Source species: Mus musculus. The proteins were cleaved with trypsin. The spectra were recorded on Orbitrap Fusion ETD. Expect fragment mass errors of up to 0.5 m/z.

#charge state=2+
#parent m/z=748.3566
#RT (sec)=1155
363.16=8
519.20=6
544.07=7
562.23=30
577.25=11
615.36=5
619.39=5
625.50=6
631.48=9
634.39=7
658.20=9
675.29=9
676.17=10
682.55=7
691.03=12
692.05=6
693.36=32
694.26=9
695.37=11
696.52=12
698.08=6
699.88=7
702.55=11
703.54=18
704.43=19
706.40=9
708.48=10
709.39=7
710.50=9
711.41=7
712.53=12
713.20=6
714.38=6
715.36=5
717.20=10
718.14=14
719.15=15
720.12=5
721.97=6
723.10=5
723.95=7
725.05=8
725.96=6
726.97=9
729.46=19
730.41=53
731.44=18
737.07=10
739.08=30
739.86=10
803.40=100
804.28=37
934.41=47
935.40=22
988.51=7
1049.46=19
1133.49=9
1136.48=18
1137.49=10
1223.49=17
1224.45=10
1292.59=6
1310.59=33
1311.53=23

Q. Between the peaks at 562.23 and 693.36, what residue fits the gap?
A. Here the gap is 131.13, a match for methionine (M) with its residue mass of 131.04.

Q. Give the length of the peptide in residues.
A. 14 residues.

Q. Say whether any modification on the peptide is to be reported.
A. Negative.

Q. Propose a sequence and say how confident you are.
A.
- GKSSSDMPETITSR (prob. 0.99)

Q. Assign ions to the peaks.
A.
mz,ion
803.40,y7
934.41,y8
804.28,y7 iso1
1310.59,y12
693.36,b7
739.08,p-H2O++
562.23,b6
1311.53,y12 iso1
935.40,y8 iso1
1049.46,y9
1136.48,y10
1223.49,y11
577.25,y5
1224.45,y11 iso1
676.17,b7-NH3
1137.49,y10 iso1
675.29,b7-H2O
706.40,y6
694.26,b7 iso1
1133.49,b11
363.16,y3
544.07,b6-H2O
1292.59,y12-H2O